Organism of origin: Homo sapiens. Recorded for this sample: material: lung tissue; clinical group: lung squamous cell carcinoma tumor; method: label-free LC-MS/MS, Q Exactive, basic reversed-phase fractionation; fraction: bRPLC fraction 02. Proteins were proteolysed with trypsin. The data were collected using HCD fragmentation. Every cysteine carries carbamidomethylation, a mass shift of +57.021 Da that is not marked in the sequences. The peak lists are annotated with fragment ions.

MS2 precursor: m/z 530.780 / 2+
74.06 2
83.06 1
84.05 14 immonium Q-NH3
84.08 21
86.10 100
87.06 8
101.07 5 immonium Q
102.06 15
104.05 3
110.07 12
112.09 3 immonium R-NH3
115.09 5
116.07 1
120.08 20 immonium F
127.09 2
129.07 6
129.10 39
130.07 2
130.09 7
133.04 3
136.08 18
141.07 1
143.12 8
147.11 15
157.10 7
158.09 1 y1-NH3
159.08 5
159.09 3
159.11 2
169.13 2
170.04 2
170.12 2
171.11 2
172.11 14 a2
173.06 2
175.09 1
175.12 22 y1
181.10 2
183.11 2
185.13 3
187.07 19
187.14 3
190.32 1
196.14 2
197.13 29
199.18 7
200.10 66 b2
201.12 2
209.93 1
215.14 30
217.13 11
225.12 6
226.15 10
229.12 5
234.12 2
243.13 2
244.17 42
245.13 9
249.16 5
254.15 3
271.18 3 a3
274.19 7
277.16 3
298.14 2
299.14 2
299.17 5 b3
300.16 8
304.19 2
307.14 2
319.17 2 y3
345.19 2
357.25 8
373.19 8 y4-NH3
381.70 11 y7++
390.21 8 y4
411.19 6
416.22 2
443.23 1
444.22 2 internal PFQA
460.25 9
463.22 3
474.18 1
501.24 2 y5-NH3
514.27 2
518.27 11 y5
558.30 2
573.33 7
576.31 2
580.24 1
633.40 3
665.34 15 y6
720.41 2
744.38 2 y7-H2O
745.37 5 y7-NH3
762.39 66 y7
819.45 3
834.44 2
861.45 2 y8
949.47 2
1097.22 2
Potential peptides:
1) (+43.01)-GVVPFQAGSR (99%)
Elemental formula: C46H73N15O14
Theoretical neutral mass: 1059.5461 Da
Observed mass: 1059.545 Da